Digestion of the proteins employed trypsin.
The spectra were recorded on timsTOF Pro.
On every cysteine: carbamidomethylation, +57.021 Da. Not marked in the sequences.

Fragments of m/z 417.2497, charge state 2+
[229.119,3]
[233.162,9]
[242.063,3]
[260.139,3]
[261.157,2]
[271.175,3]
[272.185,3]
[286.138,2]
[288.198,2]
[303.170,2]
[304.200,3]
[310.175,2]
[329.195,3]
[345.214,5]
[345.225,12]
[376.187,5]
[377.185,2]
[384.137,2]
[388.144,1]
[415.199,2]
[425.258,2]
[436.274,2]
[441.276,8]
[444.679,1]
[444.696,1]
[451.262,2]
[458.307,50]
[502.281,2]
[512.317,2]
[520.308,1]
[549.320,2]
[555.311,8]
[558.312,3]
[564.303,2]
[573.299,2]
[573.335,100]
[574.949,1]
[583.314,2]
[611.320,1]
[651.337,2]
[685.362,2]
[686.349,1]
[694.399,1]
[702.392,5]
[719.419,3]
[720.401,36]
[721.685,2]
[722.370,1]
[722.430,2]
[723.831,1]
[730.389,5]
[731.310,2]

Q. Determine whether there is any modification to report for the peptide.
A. Modifications to report: none.

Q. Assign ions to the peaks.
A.
* 288.198 = y2
* 345.225 = y3
* 458.307 = y4
* 573.335 = y5
* 720.401 = y6
* 261.157 = b2
* 376.187 = b3
* 271.175 = y2-NH3
* 441.276 = y4-NH3
* 702.392 = y6-H2O
* 233.162 = a2
* 229.119 = int(DL)
* 286.138 = int(DLG)

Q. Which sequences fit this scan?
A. LFDLGLR
Match confidence: 99%

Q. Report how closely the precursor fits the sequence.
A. Theoretical m/z 417.2476; mass error +5.0 ppm.

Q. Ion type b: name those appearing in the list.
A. b2 and b3.